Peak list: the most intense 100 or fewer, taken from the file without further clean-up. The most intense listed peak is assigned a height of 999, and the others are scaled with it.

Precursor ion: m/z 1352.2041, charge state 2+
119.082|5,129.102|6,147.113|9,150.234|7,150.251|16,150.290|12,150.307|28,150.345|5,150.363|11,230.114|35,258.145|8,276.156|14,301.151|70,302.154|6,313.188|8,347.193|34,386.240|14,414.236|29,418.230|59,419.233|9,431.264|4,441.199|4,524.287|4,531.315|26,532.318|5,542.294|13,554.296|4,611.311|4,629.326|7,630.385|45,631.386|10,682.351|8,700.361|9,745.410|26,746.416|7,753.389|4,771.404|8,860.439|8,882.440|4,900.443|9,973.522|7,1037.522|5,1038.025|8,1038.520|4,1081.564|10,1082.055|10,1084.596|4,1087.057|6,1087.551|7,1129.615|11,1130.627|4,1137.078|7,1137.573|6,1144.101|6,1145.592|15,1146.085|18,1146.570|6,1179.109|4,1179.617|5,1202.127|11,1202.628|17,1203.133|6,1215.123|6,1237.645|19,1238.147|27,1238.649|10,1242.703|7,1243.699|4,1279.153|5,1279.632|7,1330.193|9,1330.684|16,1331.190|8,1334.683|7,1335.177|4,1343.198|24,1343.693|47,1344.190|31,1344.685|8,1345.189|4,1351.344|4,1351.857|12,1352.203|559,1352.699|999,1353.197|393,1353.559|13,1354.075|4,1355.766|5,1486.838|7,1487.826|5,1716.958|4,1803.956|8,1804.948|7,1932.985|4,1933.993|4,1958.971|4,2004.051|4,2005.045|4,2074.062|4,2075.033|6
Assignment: TQAIQSAAESTEMLLRIDDVIAAEK (0.99)
PTMs: none; Precursor mass error: +5.2 ppm; Explained intensity: 92%; Bonds covered: 20 of 24; Stretches of unproven order: T1-Q2, S10-E12, M13-L14
Annotation: y1-H2O at 129.102 | y1 at 147.113 | b2 at 230.114 | y2-H2O at 258.145 | y2 at 276.156 | b3 at 301.151 | b3+i at 302.154 | internal-QAI at 313.188 | y3 at 347.193 | a4 at 386.240 | b4 at 414.236 | y4 at 418.230 | y4+i at 419.233 | b5-H2O at 524.287 | y5 at 531.315 | y5+i at 532.318 | b5 at 542.294 | b6-H2O at 611.311 | b6 at 629.326 | y6 at 630.385 | y6+i at 631.386 | b7-H2O at 682.351 | b7 at 700.361 | y7 at 745.410 | y7+i at 746.416 | b8-H2O at 753.389 | b8 at 771.404 | y8 at 860.439 | b9-H2O at 882.440 | b9 at 900.443 | y9 at 973.522 | b19^2 at 1037.522 | y19^2 at 1038.025 | y19^2+i at 1038.520 | y20^2 at 1081.564 | b20^2 at 1087.057 | b20^2+i at 1087.551 | y10 at 1129.615 | y10+i at 1130.627 | y21-NH3^2 at 1137.078 | y21-NH3^2+i at 1137.573 | y21^2 at 1145.592 | y21^2+i at 1146.085 | b22^2 at 1179.109 | b22^2+i at 1179.617 | y22^2 at 1202.127 | y22^2+i at 1202.628 | y22^2+2i at 1203.133 | y23^2 at 1237.645 | y23^2+i at 1238.147 | y23^2+2i at 1238.649 | y11 at 1242.703 | y11+i at 1243.699 | b24^2 at 1279.153 | parent-H2O^2 at 1343.198 | parent-NH3^2 at 1343.693 | parent-NH3^2+i at 1344.190 | parent-NH3^2+2i at 1344.685 | parent-NH3^2+3i at 1345.189 | parent^2 at 1352.203 | parent^2+i at 1352.699 | parent^2+2i at 1353.197 | y13 at 1486.838 | y16 at 1803.956 | y16+i at 1804.948 | y17 at 1932.985 | y17+i at 1933.993 | b18 at 1958.971 | y18 at 2004.051 | y18+i at 2005.045

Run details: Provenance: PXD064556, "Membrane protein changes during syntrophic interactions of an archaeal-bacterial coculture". Species listed for the study: Nitratidesulfovibrio vulgaris str. Hildenborough and Methanococcus maripaludis S2. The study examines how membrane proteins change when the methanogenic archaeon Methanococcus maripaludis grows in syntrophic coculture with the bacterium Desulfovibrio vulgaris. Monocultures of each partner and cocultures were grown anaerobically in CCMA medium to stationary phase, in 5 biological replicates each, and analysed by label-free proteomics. Recorded for this sample: treatment: monoculture; material: whole cells; medium: CCMA medium, anaerobic, 37 °C; time: stationary phase. Proteins were cut into peptides with trypsin. Instrument used: Orbitrap Exploris 480. Fragmentation used: HCD.